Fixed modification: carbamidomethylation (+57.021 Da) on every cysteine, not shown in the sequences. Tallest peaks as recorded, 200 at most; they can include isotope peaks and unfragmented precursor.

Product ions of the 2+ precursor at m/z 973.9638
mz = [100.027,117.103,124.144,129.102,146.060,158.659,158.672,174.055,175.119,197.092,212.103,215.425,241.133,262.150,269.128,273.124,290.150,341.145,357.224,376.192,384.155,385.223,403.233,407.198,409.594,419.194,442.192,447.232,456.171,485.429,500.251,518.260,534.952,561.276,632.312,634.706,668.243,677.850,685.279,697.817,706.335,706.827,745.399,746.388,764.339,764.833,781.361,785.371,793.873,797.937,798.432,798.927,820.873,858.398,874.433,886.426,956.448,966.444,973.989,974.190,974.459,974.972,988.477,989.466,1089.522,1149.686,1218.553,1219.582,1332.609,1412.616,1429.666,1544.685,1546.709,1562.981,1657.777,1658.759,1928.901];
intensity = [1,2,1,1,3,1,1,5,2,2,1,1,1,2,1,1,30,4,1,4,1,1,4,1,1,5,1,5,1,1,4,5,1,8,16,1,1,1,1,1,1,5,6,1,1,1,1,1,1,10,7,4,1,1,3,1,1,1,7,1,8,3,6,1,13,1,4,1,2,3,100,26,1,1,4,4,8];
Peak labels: 175.119 y1, 212.103 internal PN, 262.150 y2, 290.150 b2, 341.145 internal PNE, 376.192 y3, 385.223 b3-H2O, 403.233 b3, 419.194 internal W(+3.99)LD, 442.192 internal PNET, 447.232 y4, 456.171 internal DPNE, 500.251 b4-H2O, 518.260 b4, 561.276 y5, 632.312 y6, 685.279 internal PNETNE, 706.335 y13-H2O++, 706.827 y13-NH3++, 745.399 y7, 764.339 y14-NH3++, 820.873 y15-NH3++, 858.398 b7, 874.433 y8, 988.477 y9, 1089.522 y10, 1218.553 y11, 1332.609 y12, 1412.616 y13-NH3, 1429.666 y13, 1544.685 y14, 1657.777 y15
Best match: VW(+3.99)LDPNETNEIANANSR
Confidence: strong
Alternative assignments: none in contention
Intensity explained: 76%
Backbone bonds with an ion: 15 of 16
Protein's organism: Homo sapiens
Observed mass: 1945.913 Da

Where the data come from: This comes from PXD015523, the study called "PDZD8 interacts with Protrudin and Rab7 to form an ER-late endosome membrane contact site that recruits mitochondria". Material from Homo sapiens was analysed. Conditions of this sample: strain: HCT116; material: cells; treatment: DSP crosslinking; extract: immunoprecipitation, on-bead tryptic digest. Digestion: trypsin. Source instrument: Q Exactive Plus. The software merged each recognised isotope cluster into one peak at charge 1.